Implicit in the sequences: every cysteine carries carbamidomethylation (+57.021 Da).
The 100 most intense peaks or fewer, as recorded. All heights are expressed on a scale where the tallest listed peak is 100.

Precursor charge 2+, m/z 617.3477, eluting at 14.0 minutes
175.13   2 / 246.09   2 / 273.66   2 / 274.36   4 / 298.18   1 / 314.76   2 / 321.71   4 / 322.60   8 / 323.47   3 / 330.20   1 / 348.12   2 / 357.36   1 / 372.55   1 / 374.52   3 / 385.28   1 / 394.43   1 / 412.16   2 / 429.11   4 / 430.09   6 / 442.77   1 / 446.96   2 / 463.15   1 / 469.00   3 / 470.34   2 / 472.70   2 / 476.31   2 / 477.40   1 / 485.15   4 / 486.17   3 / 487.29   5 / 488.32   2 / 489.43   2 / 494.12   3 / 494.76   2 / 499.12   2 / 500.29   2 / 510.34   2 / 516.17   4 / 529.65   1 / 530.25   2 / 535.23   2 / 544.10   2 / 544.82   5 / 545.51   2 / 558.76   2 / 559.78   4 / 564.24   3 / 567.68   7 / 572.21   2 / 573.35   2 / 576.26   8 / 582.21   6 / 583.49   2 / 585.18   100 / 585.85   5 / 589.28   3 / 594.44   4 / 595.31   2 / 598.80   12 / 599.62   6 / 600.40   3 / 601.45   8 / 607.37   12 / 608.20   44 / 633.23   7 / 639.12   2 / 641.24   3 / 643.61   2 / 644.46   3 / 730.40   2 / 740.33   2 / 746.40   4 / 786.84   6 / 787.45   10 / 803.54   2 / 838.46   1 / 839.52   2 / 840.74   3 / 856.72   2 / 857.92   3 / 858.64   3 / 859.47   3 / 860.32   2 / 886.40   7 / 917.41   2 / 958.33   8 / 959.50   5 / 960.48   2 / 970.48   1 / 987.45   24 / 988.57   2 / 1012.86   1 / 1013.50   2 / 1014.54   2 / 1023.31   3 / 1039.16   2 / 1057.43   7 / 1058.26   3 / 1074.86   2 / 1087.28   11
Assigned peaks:
m/z 608.20: p-H2O²⁺
m/z 987.45: y9
m/z 1087.28: b10
m/z 787.45: y7
m/z 886.40: y8
m/z 487.29: y4
m/z 429.11: b4-H2O
m/z 488.32: y4 iso1
m/z 988.57: y9 iso1
Possible identities:
#1 VM(+15.99)TVGDKQLVK: 99%
PTMs: oxidation on M2 | Calculated monoisotopic mass: 1232.6799 Da | Matched intensity: 22% | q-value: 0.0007 | Protein: Glyceraldehyde-3-phosphate dehydrogenase (C8U37_105161, A0A2T5IN64) | Protein positions: 298-308 | Protein's organism: Trichococcus patagoniensis | Neutral mass: 1232.681 Da | Residues whose order the peaks leave open: V1-M2, G5-K7, Q8-V10

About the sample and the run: Derived from Trichococcus patagoniensis. Recorded for this sample: strain: DSM 18806T; material: cells; treatment: growth at 30 °C; extract: French press lysate, in-gel tryptic digest; fraction: gel slice b. Proteins were digested with trypsin. MS instrument: LTQ Orbitrap | fragmentation: CID. Fragment m/z values are accurate only to about 0.5.